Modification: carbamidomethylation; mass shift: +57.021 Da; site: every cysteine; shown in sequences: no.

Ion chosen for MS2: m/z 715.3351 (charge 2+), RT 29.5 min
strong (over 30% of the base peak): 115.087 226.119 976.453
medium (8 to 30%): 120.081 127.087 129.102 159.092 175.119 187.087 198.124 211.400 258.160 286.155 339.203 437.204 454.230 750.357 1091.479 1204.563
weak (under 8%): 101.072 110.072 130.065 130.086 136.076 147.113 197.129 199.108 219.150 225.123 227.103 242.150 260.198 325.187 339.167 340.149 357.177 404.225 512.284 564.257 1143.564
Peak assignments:
175.119: y1 +R
404.225: y4 +SAA
564.257: y5 +C
750.357: y7 +SV
976.453: y9 +PE
1091.479: y10 +D
1204.563: y11 +L
226.119: b2 +PQ
339.203: b3 +L
454.230: b4 +D
437.204: b4-NH3
198.124: a2
199.108: int PE-CO
227.103: int PE
242.150: int QL
357.177: int QLD
101.072: immonium Q
Sequence: PQLDPESVCSAAR (highly likely)
Formula: C58H96N18O22S; Calculated monoisotopic mass: 1428.6667 Da; Backbone bonds with an ion: 7 of 12; Precursor neutral mass: 1428.656 Da

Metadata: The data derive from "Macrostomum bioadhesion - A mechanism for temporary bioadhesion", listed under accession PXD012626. The origin of the sample is Macrostomum lignano. Recorded for this sample: strain: DV1. Digestion: trypsin. These are HCD spectra acquired on Q Exactive.